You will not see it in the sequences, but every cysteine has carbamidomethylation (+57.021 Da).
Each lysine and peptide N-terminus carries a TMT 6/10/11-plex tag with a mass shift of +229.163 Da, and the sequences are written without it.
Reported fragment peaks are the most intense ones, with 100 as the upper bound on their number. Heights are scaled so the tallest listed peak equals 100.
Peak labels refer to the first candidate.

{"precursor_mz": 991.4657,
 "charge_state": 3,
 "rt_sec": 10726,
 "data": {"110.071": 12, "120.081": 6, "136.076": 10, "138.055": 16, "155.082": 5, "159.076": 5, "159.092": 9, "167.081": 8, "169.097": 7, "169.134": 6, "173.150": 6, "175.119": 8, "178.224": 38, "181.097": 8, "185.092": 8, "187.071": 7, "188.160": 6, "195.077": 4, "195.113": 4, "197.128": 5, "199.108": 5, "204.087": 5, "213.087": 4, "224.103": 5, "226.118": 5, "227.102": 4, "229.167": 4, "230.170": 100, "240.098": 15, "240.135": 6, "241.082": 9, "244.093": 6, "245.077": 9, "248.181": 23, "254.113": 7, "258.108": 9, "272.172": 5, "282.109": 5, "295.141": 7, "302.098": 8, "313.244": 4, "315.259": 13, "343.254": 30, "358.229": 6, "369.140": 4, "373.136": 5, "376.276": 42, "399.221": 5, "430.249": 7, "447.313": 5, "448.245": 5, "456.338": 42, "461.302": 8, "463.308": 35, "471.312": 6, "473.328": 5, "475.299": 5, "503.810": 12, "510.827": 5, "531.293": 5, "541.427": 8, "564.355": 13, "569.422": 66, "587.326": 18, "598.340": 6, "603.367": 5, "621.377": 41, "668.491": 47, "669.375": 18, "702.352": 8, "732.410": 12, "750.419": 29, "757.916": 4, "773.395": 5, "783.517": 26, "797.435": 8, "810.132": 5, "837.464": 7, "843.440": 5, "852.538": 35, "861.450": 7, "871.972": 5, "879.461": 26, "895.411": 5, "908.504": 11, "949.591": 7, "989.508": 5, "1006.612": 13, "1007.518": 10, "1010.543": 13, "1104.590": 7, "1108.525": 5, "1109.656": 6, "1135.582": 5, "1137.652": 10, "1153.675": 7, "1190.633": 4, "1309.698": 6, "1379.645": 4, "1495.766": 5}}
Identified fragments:
376.276,y(1)
463.308,y(2)
564.355,y(3)
621.377,y(4)
750.419,y(5)
879.461,y(6)
1007.518,y(7)
1135.582,y(8)
1379.645,y(10)
343.254,b(1)
456.338,b(2)
569.422,b(3)
668.491,b(4)
783.517,b(5)
1104.590,b(8)
603.367,y(4)-H2O
732.410,y(5)-H2O
861.450,y(6)-H2O
989.508,y(7)-H2O
852.538,b(6)-H3PO4
949.591,b(7)-H3PO4
1006.612,b(8)-H3PO4
1137.652,b(9)-H3PO4
1309.698,b(11)-H3PO4
1495.766,b(13)-H3PO4
315.259,a(1)
541.427,a(3)
155.082,internal PG
159.076,internal GT
187.071,internal GE
240.098,internal EQ-H2O
245.077,internal ED
258.108,internal EQ
302.098,internal DGE
373.136,internal DEQ
230.170,whole tag
Top hit: ILLVDS(+79.97)PGMGDGEDEQQEEGTSK
Confidence: confident
Close rivals: none close
PTMs: phosphorylation on S6
Chemical formula: C115[13C]8H201N28[15N]2O50PS
Precursor error: -0.8 ppm
Explained intensity: 60%
Cleavages seen: 15 of 22
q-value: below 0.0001
From protein: General transcription factor 3C polypeptide 4 (Gtf3c4, Q8BMQ2)
Taxon: Mus musculus
Observed mass: 2971.375 Da

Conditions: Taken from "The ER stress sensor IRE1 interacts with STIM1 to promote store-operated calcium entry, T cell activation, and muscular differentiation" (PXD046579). The sample is from Mus musculus. Sample conditions: strain: mouse embryonic fibroblasts; material: cells; medium: 25 mM glucose medium; extract: Fe-NTA phosphopeptide enrichment; mixed genotypes: IRE1 knockout and IRE1 knockout with IRE1-HA re-expression. Digestion: trypsin. Setup: Orbitrap Fusion Lumos, HCD.